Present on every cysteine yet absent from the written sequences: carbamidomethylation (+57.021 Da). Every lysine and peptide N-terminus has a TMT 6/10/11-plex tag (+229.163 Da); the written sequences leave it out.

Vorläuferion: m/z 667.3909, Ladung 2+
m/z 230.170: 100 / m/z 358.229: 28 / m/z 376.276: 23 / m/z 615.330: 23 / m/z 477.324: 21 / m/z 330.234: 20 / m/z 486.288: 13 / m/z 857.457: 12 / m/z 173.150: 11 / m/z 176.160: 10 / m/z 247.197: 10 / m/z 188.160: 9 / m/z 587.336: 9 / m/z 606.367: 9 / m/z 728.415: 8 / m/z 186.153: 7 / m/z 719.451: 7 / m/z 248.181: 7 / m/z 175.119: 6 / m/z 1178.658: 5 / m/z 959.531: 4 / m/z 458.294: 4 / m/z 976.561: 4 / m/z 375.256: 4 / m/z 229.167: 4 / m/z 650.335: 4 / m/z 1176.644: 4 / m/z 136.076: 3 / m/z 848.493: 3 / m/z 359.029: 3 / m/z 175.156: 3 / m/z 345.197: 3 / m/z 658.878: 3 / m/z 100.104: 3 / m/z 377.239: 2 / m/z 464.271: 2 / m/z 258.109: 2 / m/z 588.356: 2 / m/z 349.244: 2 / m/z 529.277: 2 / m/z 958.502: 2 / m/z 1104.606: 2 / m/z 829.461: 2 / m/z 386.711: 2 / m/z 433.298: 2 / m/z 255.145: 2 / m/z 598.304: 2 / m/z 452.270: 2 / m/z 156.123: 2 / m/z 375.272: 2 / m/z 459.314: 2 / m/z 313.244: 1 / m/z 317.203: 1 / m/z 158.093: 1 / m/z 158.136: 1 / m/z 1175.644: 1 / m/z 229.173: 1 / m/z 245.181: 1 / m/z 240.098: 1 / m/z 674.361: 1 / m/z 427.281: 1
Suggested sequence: QQELETK (99%)
Modified residues: only the fixed ones
Error: +1.3 ppm
Intensity explained: 71%
Bonds covered: 6 of 6
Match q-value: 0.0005
Assigned peaks: 230.170 [intact tag]; 240.098 [QE-H2O internal]; 258.109 [QE internal]; 330.234 [a1]; 358.229 [b1]; 376.276 [y1]; 458.294 [a2]; 459.314 [y2-H2O]; 477.324 [y2]; 486.288 [b2]; 587.336 [a3]; 588.356 [y3-H2O]; 598.304 [b3-NH3]; 606.367 [y3]; 615.330 [b3]; 658.878 [prec-NH3++]; 719.451 [y4]; 728.415 [b4]; 829.461 [a5]; 848.493 [y5]; 857.457 [b5]; 958.502 [b6]; 959.531 [y6-NH3]; 976.561 [y6]

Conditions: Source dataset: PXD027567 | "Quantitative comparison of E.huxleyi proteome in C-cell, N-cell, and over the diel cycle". The analysed material came from Emiliania huxleyi. For digestion, trypsin was used. Run on Q Exactive HF, fragmented with HCD.